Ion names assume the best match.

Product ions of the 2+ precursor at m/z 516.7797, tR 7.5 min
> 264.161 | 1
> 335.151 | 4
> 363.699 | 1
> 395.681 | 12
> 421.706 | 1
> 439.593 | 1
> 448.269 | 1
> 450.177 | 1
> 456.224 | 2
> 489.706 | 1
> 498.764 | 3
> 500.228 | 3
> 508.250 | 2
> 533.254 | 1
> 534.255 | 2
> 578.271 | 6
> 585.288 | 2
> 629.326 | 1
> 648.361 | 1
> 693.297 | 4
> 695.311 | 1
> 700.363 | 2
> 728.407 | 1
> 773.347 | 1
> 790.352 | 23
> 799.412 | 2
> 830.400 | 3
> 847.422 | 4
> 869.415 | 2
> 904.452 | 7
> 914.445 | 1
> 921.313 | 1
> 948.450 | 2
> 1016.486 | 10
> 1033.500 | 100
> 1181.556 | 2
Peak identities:
448.269  y4
847.422  y7
904.452  y8
585.288  b5
799.412  b7
830.400  y7-NH3
335.151  b6-NH3++
869.415  b8-NH3
Ranking:
- KGHFDTLSK - 0.90
Modified residues: none
Elemental formula: C46H73N13O14
Monoisotopic mass: 1031.5400 Da
Mass error: +4.7 ppm
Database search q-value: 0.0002
From protein: Protein S100-A12 (S100A12, P80511)
Location: 22-30
Organism: Homo sapiens
Order not shown by the fragments: H3-D5, T6-L7, S8-K9
Probable co-eluting peptide: MLPDKDC(cam)R (2+, m/z 517.74): y3 450.177, y4 578.271, y5 693.297, y6 790.352

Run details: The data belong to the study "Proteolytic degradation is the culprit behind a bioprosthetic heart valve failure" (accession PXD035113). Source organism: Homo sapiens. Peptides were generated by digestion with trypsin. Note that the instrument was maXis.